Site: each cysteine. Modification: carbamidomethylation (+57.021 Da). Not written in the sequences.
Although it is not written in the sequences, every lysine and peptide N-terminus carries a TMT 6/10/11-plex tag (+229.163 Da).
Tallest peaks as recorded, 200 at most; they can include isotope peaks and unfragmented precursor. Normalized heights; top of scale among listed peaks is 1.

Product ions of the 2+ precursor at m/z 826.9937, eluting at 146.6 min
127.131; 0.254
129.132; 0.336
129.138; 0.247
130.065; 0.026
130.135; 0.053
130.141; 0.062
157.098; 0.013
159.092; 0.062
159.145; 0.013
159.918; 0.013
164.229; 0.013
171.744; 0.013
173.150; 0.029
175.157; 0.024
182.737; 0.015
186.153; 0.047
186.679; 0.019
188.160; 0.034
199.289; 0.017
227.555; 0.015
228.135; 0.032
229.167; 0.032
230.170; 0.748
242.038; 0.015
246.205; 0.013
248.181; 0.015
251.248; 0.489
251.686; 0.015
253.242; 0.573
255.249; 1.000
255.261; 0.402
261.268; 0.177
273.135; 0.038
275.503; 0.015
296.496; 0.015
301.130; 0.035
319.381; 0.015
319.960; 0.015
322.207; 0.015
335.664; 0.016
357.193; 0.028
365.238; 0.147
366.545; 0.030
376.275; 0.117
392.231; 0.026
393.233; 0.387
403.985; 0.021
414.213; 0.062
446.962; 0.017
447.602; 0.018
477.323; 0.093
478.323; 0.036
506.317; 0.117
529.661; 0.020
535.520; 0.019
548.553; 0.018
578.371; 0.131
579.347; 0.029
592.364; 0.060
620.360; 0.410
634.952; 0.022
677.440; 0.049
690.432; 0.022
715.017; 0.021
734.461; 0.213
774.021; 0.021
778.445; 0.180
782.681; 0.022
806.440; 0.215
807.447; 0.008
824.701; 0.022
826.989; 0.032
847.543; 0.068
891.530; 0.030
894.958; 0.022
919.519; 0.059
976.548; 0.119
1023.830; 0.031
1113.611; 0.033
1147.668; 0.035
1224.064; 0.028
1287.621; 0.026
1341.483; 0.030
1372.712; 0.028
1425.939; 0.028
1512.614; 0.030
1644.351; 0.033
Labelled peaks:
127.131: reporter
129.132: reporter
129.138: reporter
130.135: reporter
130.141: reporter
159.092: imm. W
230.170: intact tag
357.193: internal-WIG
365.238: a1
376.275: y1
393.233: b1
414.213: internal-LNW
477.323: y2
478.323: y2 iso1
506.317: b2
578.371: y3
592.364: a3
620.360: b3
677.440: y4
734.461: y5
778.445: a4
806.440: b4
807.447: b4 iso1
826.989: prec 2+
847.543: y6
891.530: a5
919.519: b5
976.548: b6
1147.668: y8
Call: YLNWIGVTTK
ID confidence: secure
Chemical formula: C73[13C]8H127N15[15N]2O19
Error: +1.5 ppm
Share of listed intensity explained: 53%
Cleavages seen: 9 of 9
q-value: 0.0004
Neutral mass: 1651.973 Da
Order not fixed by the main ion series: none

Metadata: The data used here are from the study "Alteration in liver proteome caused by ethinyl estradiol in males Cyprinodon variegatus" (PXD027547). The sample analysed here came from Cyprinodon variegatus. Sample conditions: run type: fraction series; material: liver; sex: male; TMT mix: 5 ethinyl estradiol 100 ng/L pools and 5 solvent control (DMSO) pools; time: 7 days exposure. Digestion protease: trypsin. Acquisition was done on LTQ Orbitrap Elite.